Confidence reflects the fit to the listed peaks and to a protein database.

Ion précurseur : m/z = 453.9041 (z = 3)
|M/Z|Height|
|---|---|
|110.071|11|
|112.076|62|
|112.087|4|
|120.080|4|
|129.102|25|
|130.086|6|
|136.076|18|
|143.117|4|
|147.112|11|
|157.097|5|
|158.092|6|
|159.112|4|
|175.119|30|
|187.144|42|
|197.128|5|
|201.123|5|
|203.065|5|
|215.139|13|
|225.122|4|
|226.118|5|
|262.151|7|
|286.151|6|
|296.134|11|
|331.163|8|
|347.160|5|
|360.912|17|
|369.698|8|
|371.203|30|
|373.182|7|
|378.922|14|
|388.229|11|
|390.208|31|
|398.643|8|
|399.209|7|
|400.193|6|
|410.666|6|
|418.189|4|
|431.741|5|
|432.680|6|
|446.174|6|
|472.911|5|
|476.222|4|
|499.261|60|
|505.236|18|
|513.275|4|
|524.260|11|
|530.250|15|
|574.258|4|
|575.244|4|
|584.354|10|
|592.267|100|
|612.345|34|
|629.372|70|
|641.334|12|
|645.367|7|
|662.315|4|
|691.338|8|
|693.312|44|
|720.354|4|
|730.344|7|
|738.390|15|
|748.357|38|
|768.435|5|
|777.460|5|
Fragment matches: 592.267 (y5), 499.261 (b4), 748.357 (y6), 612.345 (b5), 390.208 (y3), 371.203 (b3), 175.119 (y1), 505.236 (y4), 584.354 (a5), 730.344 (y6-H2O), 373.182 (y3-NH3), 262.151 (y2), 158.092 (y1-NH3), 768.435 (b6), 203.065 (int SD), 574.258 (y5-H2O), 112.087 (Imm-R-NH3), 120.080 (b2-NH3^2), 575.244 (y5-NH3)
Call: RVDQLK[Formyl]SDQSR, 0.90
Calculated monoisotopic mass: 1358.6902 Da
Precursor mass error: +0.2 ppm
Intensity explained: 42%
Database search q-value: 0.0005
Protein match: Keratin, type II cytoskeletal 1 (KRT1, P04264)
Location: 241-251
Order taken from the database: R1-D3

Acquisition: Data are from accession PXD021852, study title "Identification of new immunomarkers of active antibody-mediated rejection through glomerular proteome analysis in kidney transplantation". Species sampled: Homo sapiens. Conditions of this sample: material: laser-microdissected glomeruli from FFPE kidney allograft biopsy. The digestion used trypsin. Data were collected on Orbitrap Fusion Lumos.